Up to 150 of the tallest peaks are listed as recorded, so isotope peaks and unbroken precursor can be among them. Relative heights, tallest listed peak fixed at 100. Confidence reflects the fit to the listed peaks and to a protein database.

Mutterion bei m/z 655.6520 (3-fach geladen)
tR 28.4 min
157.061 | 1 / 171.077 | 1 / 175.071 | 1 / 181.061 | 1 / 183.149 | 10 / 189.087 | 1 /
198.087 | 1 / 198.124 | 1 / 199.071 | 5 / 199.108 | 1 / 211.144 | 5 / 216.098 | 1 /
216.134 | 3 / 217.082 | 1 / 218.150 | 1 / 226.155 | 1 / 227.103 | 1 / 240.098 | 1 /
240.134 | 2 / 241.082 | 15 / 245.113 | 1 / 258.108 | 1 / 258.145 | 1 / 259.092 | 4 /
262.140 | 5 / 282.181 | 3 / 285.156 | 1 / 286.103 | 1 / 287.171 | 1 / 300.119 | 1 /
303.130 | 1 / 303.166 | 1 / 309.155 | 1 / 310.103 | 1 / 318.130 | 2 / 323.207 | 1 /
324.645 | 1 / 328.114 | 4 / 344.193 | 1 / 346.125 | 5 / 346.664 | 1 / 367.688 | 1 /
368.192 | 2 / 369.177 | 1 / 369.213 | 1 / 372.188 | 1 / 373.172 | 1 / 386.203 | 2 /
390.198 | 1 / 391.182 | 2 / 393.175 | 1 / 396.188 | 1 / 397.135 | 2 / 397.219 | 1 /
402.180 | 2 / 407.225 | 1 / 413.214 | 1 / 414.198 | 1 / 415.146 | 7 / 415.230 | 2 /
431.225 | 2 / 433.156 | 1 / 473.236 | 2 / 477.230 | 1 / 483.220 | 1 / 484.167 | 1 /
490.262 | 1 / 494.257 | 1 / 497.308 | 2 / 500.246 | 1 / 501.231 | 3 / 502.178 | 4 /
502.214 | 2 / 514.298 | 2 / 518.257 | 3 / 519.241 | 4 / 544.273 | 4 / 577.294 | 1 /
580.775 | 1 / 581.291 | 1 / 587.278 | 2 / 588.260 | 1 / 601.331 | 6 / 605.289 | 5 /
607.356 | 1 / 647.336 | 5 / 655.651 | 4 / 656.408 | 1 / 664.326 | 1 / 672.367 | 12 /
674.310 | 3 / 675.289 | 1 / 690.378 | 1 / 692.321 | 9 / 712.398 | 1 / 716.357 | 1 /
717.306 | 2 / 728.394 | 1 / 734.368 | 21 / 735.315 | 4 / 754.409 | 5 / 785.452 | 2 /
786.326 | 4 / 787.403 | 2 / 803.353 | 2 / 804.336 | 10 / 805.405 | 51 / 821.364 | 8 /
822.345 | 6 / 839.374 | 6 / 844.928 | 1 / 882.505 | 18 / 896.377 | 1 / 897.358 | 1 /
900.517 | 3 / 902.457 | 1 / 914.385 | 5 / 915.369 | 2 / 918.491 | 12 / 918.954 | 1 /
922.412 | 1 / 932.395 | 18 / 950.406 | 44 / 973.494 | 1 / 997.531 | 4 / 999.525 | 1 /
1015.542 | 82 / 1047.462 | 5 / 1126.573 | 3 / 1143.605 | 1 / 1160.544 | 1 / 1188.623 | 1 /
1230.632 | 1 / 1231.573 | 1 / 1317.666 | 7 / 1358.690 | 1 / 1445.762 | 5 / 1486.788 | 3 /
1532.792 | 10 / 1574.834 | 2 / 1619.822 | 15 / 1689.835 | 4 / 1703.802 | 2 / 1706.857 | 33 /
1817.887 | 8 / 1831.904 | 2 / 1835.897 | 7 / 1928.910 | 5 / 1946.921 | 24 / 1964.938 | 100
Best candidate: [+42.0106]-SESSSKSSQPLASKQEKD, 99%
Formula: C79H133N23O35
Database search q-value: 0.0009
Protein match: High mobility group protein HMG-I/HMG-Y (HMGA1, P17096)
Location: 2-19
Order not fixed by the main ion series: none
Explained peaks: p (1964.938), y9 (1015.542), y7 (805.405), b9 (950.406), y16 (1706.857), y6 (734.368), b9-H2O (932.395), b2-H2O (241.082), y15 (1619.822), y8 (918.491), b8-H2O (804.336), y14 (1532.792), int(PL-CO) (183.149), y17-H2O (1817.887), y17 (1835.897), b4-H2O (415.146), y12 (1317.666), b8 (822.345), b10 (1047.462), int(ES-H2O) (199.071), b3 (346.125), y13 (1445.762), y5 (647.336), int(PL) (211.144), y2 (262.140), b3-H2O (328.114), y9-H2O (997.531), y16-NH3 (1689.835), b7 (735.315), y4 (519.241), p+++ (655.651), b2 (259.092), b5-H2O (502.178), int(SK) (216.134), y4-H2O (501.231), y10-NH3 (1126.573), int(PLA) (282.181), b16 (1703.802), int(KSSQ) (431.225), b7-H2O (717.306), a3 (318.130), int(PLASK) (497.308), int(KQE) (386.203), y3 (391.182), y4-NH3 (502.214), int(ASKQ) (415.230), int(KQE-H2O) (368.192), int(EK-H2O) (240.134), b17 (1831.904), int(SKQE) (473.236), int(KQEK) (514.298), b11 (1160.544), b4 (433.156), y6++ (367.688), int(SSSK) (390.198), y3-H2O (373.172), a9 (922.412), int(ES) (217.082), y16-H2O++ (844.928), int(ASK) (287.171), int(SK-H2O) (198.124), int(SSK) (303.166), y11 (1230.632), int(SQ-H2O) (198.087), b12 (1231.573), y2-NH3 (245.113), b11++ (580.775), int(PLAS) (369.213), int(SQ) (216.098), int(QE) (258.108), int(SS-H2O) (157.061), int(SKQ) (344.193), int(ES-CO) (189.087), int(SSQ) (303.130), y6-H2O (716.357), int(QE-H2O) (240.098), b6++ (324.645), int(SSK-H2O) (285.156), y10 (1143.605), int(SS) (175.071), int(EK) (258.145)

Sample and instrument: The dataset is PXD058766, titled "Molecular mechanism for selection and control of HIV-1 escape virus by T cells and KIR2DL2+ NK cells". Species listed for the study: Homo sapiens and Human immunodeficiency virus 1. Conditions of this sample: strain: CD4.221-C*12:02; material: B lymphoblastoid cells; treatment: HIV-1 NL4-3 PolV472A infection; genotype: virus Pol V472A mutant; time: 3 days post infection; extract: HLA class I peptides (W6/32 immunoprecipitation); fraction: even fraction pool. Keep in mind that nobody digested this sample with a protease before measuring it. The instrument used was Q Exactive HF.